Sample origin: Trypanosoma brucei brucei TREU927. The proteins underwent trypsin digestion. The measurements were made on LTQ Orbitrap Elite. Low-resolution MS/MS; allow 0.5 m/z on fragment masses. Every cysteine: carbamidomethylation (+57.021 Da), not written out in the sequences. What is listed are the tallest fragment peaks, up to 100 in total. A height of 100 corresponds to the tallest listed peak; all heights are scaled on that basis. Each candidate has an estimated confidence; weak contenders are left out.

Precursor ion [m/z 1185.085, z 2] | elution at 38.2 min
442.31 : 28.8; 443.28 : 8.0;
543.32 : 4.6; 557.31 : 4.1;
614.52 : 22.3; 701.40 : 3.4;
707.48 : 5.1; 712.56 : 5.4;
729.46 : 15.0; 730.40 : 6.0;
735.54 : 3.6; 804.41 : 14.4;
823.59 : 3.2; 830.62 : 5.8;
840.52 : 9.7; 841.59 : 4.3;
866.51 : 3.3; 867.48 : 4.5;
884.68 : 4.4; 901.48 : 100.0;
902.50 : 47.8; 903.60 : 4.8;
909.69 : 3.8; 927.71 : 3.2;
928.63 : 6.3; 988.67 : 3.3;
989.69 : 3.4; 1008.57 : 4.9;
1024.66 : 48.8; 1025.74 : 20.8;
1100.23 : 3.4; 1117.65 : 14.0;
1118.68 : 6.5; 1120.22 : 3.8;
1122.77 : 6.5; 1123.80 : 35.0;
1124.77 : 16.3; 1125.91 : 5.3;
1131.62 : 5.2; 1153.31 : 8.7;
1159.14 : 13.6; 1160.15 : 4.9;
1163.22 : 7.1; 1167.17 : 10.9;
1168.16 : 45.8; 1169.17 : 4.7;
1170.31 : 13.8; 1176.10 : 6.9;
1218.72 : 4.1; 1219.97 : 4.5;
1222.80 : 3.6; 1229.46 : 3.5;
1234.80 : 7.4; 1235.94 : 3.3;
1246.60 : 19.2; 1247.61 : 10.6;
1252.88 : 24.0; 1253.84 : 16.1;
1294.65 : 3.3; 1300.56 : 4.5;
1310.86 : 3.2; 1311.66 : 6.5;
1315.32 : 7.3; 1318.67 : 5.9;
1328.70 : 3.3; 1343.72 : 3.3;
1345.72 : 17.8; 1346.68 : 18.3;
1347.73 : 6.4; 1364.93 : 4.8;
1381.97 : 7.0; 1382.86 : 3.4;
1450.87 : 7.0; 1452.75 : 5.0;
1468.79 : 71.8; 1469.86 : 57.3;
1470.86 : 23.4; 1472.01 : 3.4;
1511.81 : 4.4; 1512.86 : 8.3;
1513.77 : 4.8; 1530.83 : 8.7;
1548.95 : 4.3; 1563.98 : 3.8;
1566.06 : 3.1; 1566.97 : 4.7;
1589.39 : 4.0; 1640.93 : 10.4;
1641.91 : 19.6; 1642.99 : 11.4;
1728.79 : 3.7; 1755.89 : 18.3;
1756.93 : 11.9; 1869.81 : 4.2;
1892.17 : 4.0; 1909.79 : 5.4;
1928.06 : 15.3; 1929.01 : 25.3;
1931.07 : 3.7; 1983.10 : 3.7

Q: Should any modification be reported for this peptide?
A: Nope.

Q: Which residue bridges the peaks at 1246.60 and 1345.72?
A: The residue mass of valine (V) is 99.07, which matches the gap of 99.12.

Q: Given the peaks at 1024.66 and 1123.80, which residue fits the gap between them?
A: Peak-to-peak difference 99.14; matches valine (V), residue mass 99.07.

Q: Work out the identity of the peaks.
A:
b4 442.31
b4 iso1 443.28
b5 543.32
y5 614.52
a7 701.40
b7-NH3 712.56
b7 729.46
b7 iso1 730.40
y7-NH3 823.59
y7 840.52
y7 iso1 841.59
b9 901.48
b9 iso1 902.50
y8-H2O 909.69
y8 927.71
b10 988.67
y9 1024.66
y9 iso1 1025.74
b11 1117.65
b11 iso1 1118.68
y10 1123.80
y10 iso1 1124.77
a12 1218.72
y11-H2O 1234.80
y11-H2O iso1 1235.94
b12 1246.60
b12 iso1 1247.61
y11 1252.88
y11 iso1 1253.84
b13-NH3 1328.70
b13 1345.72
b13 iso1 1346.68
y12 1381.97
y12 iso1 1382.86
y13-H2O 1450.87
y13 1468.79
y13 iso1 1469.86
b15-H2O 1511.81
y14-NH3 1566.97
y15 1640.93
b17 1755.89
b17 iso1 1756.93
y18 1928.06

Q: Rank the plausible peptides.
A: LRGDTGEGDSEEVPSPEILNVR, probability 0.99

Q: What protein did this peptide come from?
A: Uncharacterized protein (Tb11.02.5780, Q384M7), residues 281 to 302.